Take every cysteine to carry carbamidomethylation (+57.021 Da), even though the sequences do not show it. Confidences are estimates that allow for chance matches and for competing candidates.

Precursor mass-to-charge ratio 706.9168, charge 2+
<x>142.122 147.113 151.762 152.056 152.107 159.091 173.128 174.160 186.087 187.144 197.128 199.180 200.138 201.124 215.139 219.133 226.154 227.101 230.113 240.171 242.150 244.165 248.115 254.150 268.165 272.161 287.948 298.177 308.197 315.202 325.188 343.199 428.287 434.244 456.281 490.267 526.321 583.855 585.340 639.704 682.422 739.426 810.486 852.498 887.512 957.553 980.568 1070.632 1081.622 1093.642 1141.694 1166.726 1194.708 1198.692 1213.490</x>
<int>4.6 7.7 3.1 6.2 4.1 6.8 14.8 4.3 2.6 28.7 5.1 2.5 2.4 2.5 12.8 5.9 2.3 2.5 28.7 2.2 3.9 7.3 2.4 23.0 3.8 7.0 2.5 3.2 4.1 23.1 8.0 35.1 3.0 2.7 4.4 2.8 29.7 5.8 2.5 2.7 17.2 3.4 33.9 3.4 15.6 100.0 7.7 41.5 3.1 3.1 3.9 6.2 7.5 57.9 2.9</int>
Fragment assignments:
957.553  y8
1198.692  y11
1070.632  y9
343.199  b4
810.486  y7
526.321  y5
187.144  a2
230.113  internal-TGA
315.202  a4
254.150  b3-H2O
682.422  y6
887.512  b8
215.139  b2
325.188  b4-H2O
1194.708  b11
244.165  a3
272.161  b3
219.133  y2
197.128  b2-H2O
456.281  b5
308.197  internal-PPL
242.150  internal-GAL
1141.694  y10
1081.622  b10
428.287  a5
585.340  b6-H2O
201.124  y2-H2O
Top hit: LTGALFQRPPLIS
Estimated confidence: 99%
Also possible: none close
Molecular formula: C66H109N17O17
Calculated mass: 1411.8187 Da
Explained intensity: 81%
Bonds covered: 9 of 12
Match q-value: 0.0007
Source protein: Putative H/ACA ribonucleoprotein complex subunit 4 (dkc-1, O17919)
Location: 164-176
Organism: Caenorhabditis elegans
Residues whose order the peaks leave open: L1-T2, I12-S13

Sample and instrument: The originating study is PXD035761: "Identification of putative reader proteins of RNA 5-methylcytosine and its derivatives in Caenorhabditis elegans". The sample was prepared from Caenorhabditis elegans. Sample details: material: whole worm lysate, RNA bait pulldown; time: gravid adult; medium: NGM plates with E. coli HB101. Digestion protease: trypsin. What were the spectra measured on? Q Exactive. Multiply charged fragments may be listed at their singly charged m/z, since the data were charge-deconvoluted.